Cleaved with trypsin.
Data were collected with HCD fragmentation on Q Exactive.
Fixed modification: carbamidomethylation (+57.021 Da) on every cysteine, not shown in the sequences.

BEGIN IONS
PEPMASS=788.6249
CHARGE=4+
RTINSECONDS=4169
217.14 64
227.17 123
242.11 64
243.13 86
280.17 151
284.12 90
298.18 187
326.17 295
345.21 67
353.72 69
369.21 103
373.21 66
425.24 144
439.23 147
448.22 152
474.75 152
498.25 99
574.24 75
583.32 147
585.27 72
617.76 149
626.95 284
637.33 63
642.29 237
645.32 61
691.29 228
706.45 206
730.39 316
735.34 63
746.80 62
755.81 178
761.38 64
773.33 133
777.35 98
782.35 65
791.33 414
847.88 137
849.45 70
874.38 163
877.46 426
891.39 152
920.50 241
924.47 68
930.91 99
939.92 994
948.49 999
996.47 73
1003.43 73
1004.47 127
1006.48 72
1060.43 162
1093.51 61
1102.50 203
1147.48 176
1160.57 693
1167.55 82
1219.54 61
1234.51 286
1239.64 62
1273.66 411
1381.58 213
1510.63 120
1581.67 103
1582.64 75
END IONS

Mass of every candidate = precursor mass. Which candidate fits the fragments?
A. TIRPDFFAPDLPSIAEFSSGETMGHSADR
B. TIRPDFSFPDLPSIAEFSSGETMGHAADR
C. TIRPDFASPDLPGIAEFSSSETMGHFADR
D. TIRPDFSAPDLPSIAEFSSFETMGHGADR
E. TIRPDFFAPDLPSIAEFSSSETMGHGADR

The answer is A. The b and y ion matches total 33 for A, 3 for B, 3 for C, 2 for D and 27 for E.

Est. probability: 0.99
Marked peaks:
280.17: int(LPS-H2O)
284.12: int(APD)
298.18: int(LPS)
326.17: int(PDL)
369.21: int(PSIA)
439.23: b7²⁺
448.22: y4
474.75: b8²⁺
574.24: y11²⁺
583.32: b5
585.27: y5
617.76: y12²⁺
626.95: y18³⁺
637.33: b11²⁺
642.29: y6
645.32: int(PSIAEF)
691.29: y13²⁺
730.39: b6
735.34: y21³⁺
746.80: y14-H2O²⁺
755.81: y14²⁺
773.33: y7
791.33: y15²⁺
847.88: y16²⁺
874.38: y8
877.46: b7
891.39: y17²⁺
920.50: a8
930.91: y18-H2O²⁺
939.92: y18²⁺
948.49: b8
996.47: y19²⁺
1003.43: y9
1060.43: y10
1102.50: y21²⁺
1147.48: y11
1160.57: b10
1234.51: y12
1273.66: b11
1381.58: y13
1510.63: y14
1581.67: y15